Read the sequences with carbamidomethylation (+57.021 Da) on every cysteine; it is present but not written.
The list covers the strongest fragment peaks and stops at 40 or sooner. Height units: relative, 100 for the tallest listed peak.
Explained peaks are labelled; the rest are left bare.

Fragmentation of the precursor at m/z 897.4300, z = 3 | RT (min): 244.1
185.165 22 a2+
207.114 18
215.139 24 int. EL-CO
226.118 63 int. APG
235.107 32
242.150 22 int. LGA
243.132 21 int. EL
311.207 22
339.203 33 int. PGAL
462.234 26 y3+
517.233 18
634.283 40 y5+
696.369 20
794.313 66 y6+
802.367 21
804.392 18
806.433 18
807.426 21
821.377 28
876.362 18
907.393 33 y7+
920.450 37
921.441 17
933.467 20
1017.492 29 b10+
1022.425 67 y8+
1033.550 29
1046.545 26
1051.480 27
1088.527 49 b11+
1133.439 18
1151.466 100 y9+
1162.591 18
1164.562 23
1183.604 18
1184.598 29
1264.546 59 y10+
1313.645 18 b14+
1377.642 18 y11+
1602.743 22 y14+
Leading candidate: VIDGFDELGAAPGALIEDICGDWEK, 90%
Modifications: only the fixed ones
Formula: C119H180N28O41S
Calculated mass: 2689.2581 Da
Error: +3.7 ppm
Intensity explained: 59%
Cleavages seen: 10 of 24
Source protein: NACHT, LRR and PYD domains-containing protein 2 (NLRP2, Q9NX02)
Protein's organism: Homo sapiens
Neutral mass: 2689.268 Da
Residues whose order the peaks leave open: V1-A10, P12-A14, G21-D22, W23-K25

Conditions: Organism(s): Homo sapiens. Recorded for this sample: strain: OVISE; material: cultured cells; genotype: ARID1A mutant with tet-inducible wild-type ARID1A; treatment: vehicle (DMSO); time: 96 h; medium: RPMI 1640 with 10% fetal calf serum. Peptide fragmentation: HCD.